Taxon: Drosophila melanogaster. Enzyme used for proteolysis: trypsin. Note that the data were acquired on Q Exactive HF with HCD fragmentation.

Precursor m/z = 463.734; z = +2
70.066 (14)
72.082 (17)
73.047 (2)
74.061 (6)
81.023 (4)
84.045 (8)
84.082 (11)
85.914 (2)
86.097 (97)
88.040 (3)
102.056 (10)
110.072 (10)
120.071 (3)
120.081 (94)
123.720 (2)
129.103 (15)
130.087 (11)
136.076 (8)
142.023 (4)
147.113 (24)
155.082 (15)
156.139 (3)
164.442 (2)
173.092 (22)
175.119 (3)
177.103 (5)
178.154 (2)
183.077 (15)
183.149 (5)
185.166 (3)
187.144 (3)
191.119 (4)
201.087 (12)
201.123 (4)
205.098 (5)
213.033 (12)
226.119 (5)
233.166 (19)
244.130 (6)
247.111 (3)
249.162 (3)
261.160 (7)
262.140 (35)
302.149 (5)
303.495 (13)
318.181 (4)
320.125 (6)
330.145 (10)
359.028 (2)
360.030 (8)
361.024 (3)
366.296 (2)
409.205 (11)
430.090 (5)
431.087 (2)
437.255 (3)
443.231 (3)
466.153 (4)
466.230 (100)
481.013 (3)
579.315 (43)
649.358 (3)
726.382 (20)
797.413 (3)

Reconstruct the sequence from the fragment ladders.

The neutral mass is 925.453 Da for the 2+ precursor at m/z 463.734.

In the y series, reading runs from the C-terminus and begins at water plus a proton (19.018):
y1 147.113: +128.095 = K
y2 262.140: +115.027 = D
y3 409.205: +147.065 = F
y4 466.230: +57.025 = G
y5 579.315: +113.085 = L/I
y6 726.382: +147.067 = F
y7 797.413: +71.031 = A
From the final y ion to the whole peptide (MH+): 129.05 = E

The matched sequence, EAFLGFDK, has a theoretical mass of 925.455 Da. The mass differences alone cannot distinguish L from I.

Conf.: secure
Annotation: 84.045 = imm. E-H2O, 84.082 = imm. K-NH3, 86.097 = imm. L/I, 88.040 = imm. D, 102.056 = a1+, 120.081 = imm. F, 129.103 = y1-H2O+, 130.087 = y1-NH3+, 147.113 = y1+, 173.092 = a2+, 177.103 = internal GF-CO, 183.077 = b2-H2O+, 201.087 = b2+, 205.098 = internal GF, 233.166 = internal FL-CO, 244.130 = y2-H2O+, 261.160 = internal FL, 262.140 = y2+, 318.181 = internal FLG, 320.125 = internal GFD, 330.145 = b3-H2O+, 409.205 = y3+, 443.231 = b4-H2O+, 466.230 = y4+, 579.315 = y5+, 726.382 = y6+, 797.413 = y7+